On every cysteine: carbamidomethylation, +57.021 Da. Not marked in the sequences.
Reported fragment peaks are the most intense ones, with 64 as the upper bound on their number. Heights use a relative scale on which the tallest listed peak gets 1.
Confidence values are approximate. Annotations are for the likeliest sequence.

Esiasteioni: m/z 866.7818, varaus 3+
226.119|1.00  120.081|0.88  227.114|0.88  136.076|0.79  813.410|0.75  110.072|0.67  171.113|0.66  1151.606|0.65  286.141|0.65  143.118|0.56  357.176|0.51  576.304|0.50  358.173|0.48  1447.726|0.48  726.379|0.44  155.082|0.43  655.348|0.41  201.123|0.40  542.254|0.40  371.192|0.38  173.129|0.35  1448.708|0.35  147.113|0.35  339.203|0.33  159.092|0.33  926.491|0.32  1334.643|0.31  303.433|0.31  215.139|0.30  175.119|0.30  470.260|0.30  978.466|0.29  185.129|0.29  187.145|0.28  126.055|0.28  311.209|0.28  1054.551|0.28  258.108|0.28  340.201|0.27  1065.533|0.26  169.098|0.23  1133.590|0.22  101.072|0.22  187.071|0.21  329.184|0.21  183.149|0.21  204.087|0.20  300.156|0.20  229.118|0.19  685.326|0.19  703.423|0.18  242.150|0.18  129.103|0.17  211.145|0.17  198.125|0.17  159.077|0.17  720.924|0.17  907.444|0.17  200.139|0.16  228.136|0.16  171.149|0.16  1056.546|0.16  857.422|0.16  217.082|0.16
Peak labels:
ion	m/z
int. PGA	226.119
y2+	227.114
y8+	813.410
imm H	110.072
b2+	171.113
y12+	1151.606
b3+	286.141
a2+	143.118
b4+	357.176
y12++	576.304
b15+	1447.726
b8+	726.379
int. PG	155.082
b7+	655.348
int. LS	201.123
y5+	542.254
int. ADAL	371.192
int. LS-CO	173.129
int. LPGA	339.203
y9+	926.491
b14+	1334.643
b5+	470.260
int. AL	185.129
y11+	1054.551
int. ADA	258.108
y3+	340.201
y12-H2O+	1133.590
int. AD	187.071
a4+	329.184
int. LP-CO	183.149
int. DAL	300.156
int. LD	229.118
int. GAL	242.150
int. LP	211.145
int. SA	159.077
Possible identities:
- VADALANAAGHLDDLPGALSALSDLHA 0.99
Modified residues: none
Formula: C112H180N32O39
Monoisotopic mass: 2597.3085 Da
Precursor mass error: +5.8 ppm
Intensity explained: 64%
Neutral mass: 2597.324 Da
Cleavage: one end was not made by the enzyme
Residues whose order the peaks leave open: V1-A2, A6-N7, A9-D14, G17-A18, S20-L22, S23-D24, H26-A27

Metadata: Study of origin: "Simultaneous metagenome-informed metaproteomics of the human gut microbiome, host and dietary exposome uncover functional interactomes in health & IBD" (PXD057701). Species in the dataset: Homo sapiens and Mus musculus. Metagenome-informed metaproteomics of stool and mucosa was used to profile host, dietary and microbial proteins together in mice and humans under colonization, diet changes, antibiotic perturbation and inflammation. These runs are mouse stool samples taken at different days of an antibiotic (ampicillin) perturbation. Stool lysed in 5% SDS, S-trap tryptic digestion, Oasis HLB cleanup; nanoUPLC HSS T3 C18, 155 min gradient; Q Exactive HF-X data-dependent Top10 label-free acquisition. Digestion of the proteins employed trypsin. Note that fragmentation was by HCD.